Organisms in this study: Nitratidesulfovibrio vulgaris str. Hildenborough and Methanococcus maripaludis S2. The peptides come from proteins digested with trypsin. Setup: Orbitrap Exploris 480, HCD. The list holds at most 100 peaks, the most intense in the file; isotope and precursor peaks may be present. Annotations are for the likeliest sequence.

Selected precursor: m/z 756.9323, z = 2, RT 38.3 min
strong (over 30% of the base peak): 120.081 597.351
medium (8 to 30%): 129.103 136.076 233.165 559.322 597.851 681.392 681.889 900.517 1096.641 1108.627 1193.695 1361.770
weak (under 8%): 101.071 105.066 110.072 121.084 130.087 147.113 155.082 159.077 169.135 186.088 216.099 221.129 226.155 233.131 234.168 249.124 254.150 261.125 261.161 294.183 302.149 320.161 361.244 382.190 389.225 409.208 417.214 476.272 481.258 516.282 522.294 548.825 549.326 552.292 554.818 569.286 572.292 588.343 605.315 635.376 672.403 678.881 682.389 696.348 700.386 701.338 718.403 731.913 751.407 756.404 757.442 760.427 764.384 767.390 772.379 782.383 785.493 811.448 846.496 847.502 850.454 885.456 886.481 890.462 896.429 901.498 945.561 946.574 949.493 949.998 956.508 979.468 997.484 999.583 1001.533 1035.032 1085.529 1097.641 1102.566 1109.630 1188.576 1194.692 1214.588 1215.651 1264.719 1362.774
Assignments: 597.351 y11++ | 597.851 y11++ M+1 | 1096.641 y10 | 136.076 Imm-Y | 1193.695 y11 | 559.322 y5 | 129.103 a2 | 900.517 y8 | 548.825 y10++ | 1097.641 y10 M+1 | 672.403 y6 | 785.493 y7 | 1194.692 y11 M+1 | 409.208 internal-PPVD | 417.214 b4 | 999.583 y9 | 233.131 internal-YP-CO | 320.161 b3 | 261.125 internal-YP | 549.326 y10++ M+1 | 302.149 b3-H2O | 678.881 y12++ | 522.294 internal-PPVDI | 588.343 y11-H2O++ | 294.183 internal-PPV | 635.376 internal-PPVDIL
First choice: GVYPPVDILPSLSR
Confidence: 99%
Elemental formula: C70H113N17O20; Calculated mass: 1511.8348 Da; Error: +10.1 ppm; Cleavages seen: 8 of 13; Protein: A-type ATP synthase subunit B (atpB, Q6LYE6); Protein positions: 342-355; Precursor neutral mass: 1511.850 Da; Residues whose order the peaks leave open: G1-V2, P10-R14
Probably mixed in: FLSQPFHVAETFTGTPGVYVKLEDTIK/4 at m/z 756.90, with 147.113 y1 | 261.161 b2 | 361.244 y3 | 476.272 y4 | 605.315 y5 | 718.403 y6 | 846.496 y7 | 945.561 y8 | 1108.627 y9 | 1264.719 y11 | 1361.770 y12